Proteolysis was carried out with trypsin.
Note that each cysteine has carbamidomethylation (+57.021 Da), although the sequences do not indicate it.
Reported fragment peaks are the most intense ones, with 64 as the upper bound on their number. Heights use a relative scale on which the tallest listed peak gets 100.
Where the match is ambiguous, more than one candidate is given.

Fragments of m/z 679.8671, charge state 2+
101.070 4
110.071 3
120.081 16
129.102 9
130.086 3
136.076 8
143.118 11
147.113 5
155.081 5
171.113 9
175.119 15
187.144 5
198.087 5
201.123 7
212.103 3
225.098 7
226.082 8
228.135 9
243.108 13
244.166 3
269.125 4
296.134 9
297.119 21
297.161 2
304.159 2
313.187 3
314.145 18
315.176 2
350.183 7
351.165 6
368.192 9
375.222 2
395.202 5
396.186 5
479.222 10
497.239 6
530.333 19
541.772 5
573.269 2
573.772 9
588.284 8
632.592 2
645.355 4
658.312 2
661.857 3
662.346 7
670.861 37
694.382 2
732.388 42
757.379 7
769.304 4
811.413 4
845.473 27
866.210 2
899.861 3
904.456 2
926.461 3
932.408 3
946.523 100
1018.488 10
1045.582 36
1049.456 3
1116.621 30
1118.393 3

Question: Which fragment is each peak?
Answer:
* 175.12 = y1 +R
* 304.16 = y2 +E
* 530.33 = y4 +IL
* 645.36 = y5 +D
* 732.39 = y6 +S
* 845.47 = y7 +I
* 946.52 = y8 +T
* 1045.58 = y9 +V
* 1116.62 = y10 +A
* 243.11 = b2 +QN
* 314.15 = b3 +A
* 225.10 = b2-18
* 226.08 = b2-17
* 296.13 = b3-18
* 297.12 = b3-17
* 395.20 = b4-18
* 396.19 = b4-17
* 497.24 = b5-17
* 101.07 = a1
* 670.86 = prec-18^2+
* 143.12 = internal AV-28
* 171.11 = internal AV
* 201.12 = internal VT

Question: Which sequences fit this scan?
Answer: QNAVTISDILER (confidence 0.99)

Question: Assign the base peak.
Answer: The peak at m/z 946.523 is the ion y8, which here means the last 8 residues (TISDILER), charge 1+.